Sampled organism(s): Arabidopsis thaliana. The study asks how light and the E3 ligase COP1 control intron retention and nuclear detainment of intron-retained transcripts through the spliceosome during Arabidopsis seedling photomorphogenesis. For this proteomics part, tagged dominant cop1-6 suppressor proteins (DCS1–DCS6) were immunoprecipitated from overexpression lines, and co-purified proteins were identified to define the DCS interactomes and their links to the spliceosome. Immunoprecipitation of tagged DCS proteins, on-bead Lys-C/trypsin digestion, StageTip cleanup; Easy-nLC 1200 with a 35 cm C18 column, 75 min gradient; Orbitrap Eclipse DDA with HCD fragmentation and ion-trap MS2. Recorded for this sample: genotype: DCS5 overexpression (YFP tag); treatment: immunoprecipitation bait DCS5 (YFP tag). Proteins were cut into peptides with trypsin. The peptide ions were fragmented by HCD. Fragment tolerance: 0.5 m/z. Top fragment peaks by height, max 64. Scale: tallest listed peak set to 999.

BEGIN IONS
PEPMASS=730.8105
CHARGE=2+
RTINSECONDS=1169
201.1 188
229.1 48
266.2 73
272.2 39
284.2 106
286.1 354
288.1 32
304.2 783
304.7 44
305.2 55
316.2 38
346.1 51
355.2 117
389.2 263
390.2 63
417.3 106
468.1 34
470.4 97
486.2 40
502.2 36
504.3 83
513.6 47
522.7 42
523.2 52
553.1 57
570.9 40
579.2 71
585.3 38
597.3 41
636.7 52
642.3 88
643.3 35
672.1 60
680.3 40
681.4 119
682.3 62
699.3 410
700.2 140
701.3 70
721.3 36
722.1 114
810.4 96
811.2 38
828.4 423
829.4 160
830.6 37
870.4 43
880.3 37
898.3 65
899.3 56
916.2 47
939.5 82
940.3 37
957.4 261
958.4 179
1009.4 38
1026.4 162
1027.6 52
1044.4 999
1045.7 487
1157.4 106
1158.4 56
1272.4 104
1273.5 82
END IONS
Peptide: TSDISEEGGDDAHK
P(correct): 99%
PTMs: none
Molecular formula: C57H89N17O28
Mass error: +0.1 ppm
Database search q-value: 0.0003
Observed mass: 1459.606 Da
Peptide ends: one end was not made by the enzyme
Stretches of unproven order: T1-S2, H13-K14
Fragment assignments: 1044.4 -> y10, 304.2 -> b3, 828.4 -> y8, 699.3 -> y7, 286.1 -> b3-H2O, 389.2 -> a4, 957.4 -> y9, 958.4 -> y9 13C, 1026.4 -> y10-H2O, 829.4 -> y8 13C, 700.2 -> y7 13C, 681.4 -> y7-H2O, 355.2 -> y3, 722.1 -> prec-H2O²⁺, 1157.4 -> y11, 417.3 -> b4, 284.2 -> y2, 1272.4 -> y12, 470.4 -> y4, 810.4 -> y8-H2O, 642.3 -> y6, 504.3 -> b5, 1273.5 -> y12 13C, 939.5 -> y9-H2O, 266.2 -> y2-H2O, 1158.4 -> y11 13C, 486.2 -> b5-H2O, 585.3 -> y5, 811.2 -> y8-H2O 13C, 643.3 -> y6 13C